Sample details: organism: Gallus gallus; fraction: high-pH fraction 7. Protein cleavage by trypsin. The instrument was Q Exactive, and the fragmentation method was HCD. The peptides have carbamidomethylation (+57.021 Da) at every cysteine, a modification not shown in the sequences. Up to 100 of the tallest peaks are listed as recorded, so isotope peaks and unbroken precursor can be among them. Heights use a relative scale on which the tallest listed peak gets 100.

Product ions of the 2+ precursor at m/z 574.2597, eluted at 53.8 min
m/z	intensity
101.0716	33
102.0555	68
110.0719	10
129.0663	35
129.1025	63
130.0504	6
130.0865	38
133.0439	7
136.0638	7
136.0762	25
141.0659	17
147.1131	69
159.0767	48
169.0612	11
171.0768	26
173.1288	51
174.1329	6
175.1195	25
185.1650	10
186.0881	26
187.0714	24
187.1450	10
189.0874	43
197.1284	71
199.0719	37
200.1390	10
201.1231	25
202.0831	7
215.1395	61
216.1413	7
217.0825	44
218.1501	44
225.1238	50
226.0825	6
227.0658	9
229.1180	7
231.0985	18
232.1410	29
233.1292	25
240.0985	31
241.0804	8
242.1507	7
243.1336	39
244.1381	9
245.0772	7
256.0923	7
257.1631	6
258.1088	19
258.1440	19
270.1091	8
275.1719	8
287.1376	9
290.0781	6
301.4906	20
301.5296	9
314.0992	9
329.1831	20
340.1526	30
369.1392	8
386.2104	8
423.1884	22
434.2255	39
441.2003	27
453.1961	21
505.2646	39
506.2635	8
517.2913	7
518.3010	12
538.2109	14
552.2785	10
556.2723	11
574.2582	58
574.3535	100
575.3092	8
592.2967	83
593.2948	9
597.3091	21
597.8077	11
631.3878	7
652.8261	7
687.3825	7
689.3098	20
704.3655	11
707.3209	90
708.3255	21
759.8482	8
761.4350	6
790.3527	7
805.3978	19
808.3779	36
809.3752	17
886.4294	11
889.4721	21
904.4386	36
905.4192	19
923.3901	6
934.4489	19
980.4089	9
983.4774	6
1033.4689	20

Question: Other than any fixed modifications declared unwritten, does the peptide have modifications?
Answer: Yes, it carries cyclisation to pyroglutamate on the N-terminus.

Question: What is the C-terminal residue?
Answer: Lysine, i.e. K.

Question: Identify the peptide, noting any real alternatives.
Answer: [Gln->pyro-Glu]-QLDTDSASEAK (99%)

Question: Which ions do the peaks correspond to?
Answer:
y1+ +K 147.1131
y2+ +A 218.1501
y4+ +SE 434.2255
y5+ +A 505.2646
y6+ +S 592.2967
y7+ +D 707.3209
y8+ +T 808.3779
y9+ +D 923.3901
b2+ +[Gln->pyro-Glu]-QL 225.1238
b3+ +D 340.1526
b4+ +T 441.2003
y1-H2O+ 129.1025
y1-NH3+ 130.0865
y2-H2O+ 200.1390
y2-NH3+ 201.1231
y3-H2O+ 329.1831
y7-H2O+ 689.3098
y8-H2O+ 790.3527
y9-H2O++ 453.1961
b4-H2O+ 423.1884
b5-H2O+ 538.2109
a2+ 197.1284
precursor++ 574.2582
Imm-Q 101.0716
Imm-E 102.0555
y5+ 13C 506.2635
y6+ 13C 593.2948
y7+ 13C 708.3255
y8+ 13C 809.3752